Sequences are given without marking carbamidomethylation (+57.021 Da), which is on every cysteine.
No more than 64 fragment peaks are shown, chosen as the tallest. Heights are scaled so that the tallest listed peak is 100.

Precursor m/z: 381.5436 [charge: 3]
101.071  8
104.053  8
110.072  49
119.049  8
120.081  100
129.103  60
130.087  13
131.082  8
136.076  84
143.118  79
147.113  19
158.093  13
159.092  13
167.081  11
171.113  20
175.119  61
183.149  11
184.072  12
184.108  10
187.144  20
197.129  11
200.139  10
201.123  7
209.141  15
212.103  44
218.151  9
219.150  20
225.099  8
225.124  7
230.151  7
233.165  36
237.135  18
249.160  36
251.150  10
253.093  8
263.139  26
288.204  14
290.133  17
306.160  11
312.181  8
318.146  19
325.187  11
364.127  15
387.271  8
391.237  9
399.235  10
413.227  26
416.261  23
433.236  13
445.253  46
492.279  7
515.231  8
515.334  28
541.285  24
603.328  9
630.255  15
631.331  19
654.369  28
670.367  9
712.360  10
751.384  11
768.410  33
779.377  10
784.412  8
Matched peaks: imm(H) = 110.072, imm(F) = 120.081, y(1)-H2O = 129.103, y(1)-NH3 = 130.087, a(2) = 143.118, y(1) = 147.113, b(2) = 171.113, y(2)-H2O = 200.139, y(2)-NH3 = 201.123, y(2) = 218.151, y(7)++ = 413.227, y(6) = 712.360
Peptide: AVFIEHDIAK (0.95)
Elemental formula: C53H83N13O15
Mass error: -3.7 ppm
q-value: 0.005
Precursor neutral mass: 1141.609 Da

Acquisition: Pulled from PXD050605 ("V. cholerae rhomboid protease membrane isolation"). This one is from Vibrio cholerae O1 biovar El Tor str. N16961. Membrane fractions of Vibrio cholerae wild type, a glpG deletion mutant and an rssP insertion mutant were compared by label-free proteomics. The aim was to find proteins that need the rhomboid proteases GlpG or RssP for membrane localization. Experimental condition: strain: N16961; material: membrane fraction; fraction: gel band 10. Proteins were digested with trypsin. MS/MS acquired on Orbitrap Fusion Lumos.